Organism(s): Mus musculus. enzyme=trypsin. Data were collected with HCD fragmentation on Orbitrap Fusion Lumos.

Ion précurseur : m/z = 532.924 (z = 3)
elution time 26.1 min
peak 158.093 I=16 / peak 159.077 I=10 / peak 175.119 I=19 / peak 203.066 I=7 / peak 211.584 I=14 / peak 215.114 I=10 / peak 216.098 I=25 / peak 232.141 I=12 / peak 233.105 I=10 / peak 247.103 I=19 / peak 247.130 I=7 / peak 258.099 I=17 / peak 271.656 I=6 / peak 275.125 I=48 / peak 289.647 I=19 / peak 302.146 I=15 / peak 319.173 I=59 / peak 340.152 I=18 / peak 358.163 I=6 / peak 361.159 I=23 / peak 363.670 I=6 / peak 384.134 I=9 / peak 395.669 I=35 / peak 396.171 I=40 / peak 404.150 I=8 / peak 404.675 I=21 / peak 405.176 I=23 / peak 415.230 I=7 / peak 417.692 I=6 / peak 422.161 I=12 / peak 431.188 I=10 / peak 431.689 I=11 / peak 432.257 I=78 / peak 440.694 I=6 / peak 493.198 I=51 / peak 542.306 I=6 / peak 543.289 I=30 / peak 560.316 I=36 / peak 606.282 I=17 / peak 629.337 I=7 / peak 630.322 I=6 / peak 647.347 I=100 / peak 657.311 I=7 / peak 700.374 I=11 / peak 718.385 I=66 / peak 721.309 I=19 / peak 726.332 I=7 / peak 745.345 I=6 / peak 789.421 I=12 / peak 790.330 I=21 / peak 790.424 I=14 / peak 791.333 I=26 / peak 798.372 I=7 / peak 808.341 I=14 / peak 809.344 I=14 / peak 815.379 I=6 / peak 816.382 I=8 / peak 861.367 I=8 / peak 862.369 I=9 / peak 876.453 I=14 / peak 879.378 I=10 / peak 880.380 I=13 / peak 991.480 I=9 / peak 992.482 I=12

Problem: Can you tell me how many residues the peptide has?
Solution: Peptide length = 15 residues.

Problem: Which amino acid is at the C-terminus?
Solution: Arginine, R.

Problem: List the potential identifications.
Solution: HHM[Oxidation]ALDSAASQLSGR (near certain, 99%)

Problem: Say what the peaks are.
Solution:
mz,ion
158.093,y_1-NH3
159.077,SA internal
175.119,y_1
203.066,DS internal
211.584,b_3 2+
215.114,y_2-NH3
216.098,SQ internal
232.141,y_2
247.103,b_4 2+
247.130,a_2
271.656,y_5-H2O 2+
275.125,b_2
302.146,y_3-NH3
319.173,y_3
358.163,b_3-CH4SO
361.159,b_6 2+
395.669,b_7-H2O 2+
404.150,b_3-H2O
404.675,b_7 2+
415.230,y_4-NH3
422.161,b_3
431.188,b_8-H2O 2+
432.257,y_4
493.198,b_4
542.306,y_5-H2O
543.289,y_5-NH3
560.316,y_5
606.282,b_5
629.337,y_6-H2O
630.322,y_6-NH3
647.347,y_6
657.311,b_6-CH4SO
700.374,y_7-H2O
718.385,y_7
721.309,b_6
789.421,y_8
790.330,b_7-H2O
808.341,b_7
809.344,b_7 M+1
815.379,b_8-CH4SO
861.367,b_8-H2O
862.369,b_8-H2O M+1
876.453,y_9
879.378,b_8
991.480,y_10